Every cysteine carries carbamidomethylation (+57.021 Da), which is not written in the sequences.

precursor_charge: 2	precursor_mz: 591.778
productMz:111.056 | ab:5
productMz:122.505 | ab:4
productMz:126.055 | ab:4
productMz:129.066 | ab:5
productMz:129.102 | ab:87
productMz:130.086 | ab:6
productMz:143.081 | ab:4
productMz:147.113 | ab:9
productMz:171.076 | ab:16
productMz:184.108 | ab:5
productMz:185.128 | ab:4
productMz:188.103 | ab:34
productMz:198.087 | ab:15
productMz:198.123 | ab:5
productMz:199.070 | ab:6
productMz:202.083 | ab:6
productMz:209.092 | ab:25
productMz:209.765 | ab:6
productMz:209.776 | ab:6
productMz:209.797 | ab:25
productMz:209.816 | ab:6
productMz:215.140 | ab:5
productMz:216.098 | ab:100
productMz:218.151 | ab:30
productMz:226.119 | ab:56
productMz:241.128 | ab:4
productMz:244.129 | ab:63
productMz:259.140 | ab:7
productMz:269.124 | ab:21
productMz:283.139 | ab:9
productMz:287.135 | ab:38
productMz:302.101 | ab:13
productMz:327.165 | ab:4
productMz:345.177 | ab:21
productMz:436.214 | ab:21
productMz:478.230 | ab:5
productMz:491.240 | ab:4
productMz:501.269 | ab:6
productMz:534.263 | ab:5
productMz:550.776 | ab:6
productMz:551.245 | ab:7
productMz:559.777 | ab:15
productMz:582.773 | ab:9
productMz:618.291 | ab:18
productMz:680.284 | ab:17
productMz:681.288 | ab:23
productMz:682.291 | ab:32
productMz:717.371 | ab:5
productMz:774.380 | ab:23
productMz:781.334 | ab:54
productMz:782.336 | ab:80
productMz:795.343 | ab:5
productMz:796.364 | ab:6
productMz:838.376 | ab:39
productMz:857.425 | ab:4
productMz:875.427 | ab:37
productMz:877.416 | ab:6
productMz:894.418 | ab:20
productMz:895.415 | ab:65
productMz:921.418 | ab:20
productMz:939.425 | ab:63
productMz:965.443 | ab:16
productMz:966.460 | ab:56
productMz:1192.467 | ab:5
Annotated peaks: 147.113 -> y1 +K, 218.151 -> y2 +A, 478.230 -> y4 +ME, 682.291 -> y6 +GM(ox), 838.376 -> y8 +GV, 939.425 -> y9 +T, 534.263 -> y10++ +K, 244.129 -> b2 +DK, 345.177 -> b3 +T, 501.269 -> b5 +GV, 129.102 -> y1-H2O, 130.086 -> y1-NH3, 618.291 -> y6-CH4SO, 774.380 -> y8-CH4SO, 875.427 -> y9-CH4SO, 921.418 -> y9-H2O, 226.119 -> b2-H2O, 327.165 -> b3-H2O, 559.777 -> parent-CH4SO++, 582.773 -> parent-H2O++
Proposed sequence: DKTGVGM(ox)MEAK (0.75); DKTGVGMM(ox)EAK (0.25)
The doubt is over which residue is modified.
Taxon: Liquorilactobacillus hordei

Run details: Experimental condition: organism: Liquorilactobacillus hordei; strain: TMW 1.1822; material: whole culture cells; treatment: none (single culture); time: 10 hour; medium: water kefir medium. The proteins had been digested by trypsin. Note that the data were acquired on Q Exactive HF with HCD fragmentation.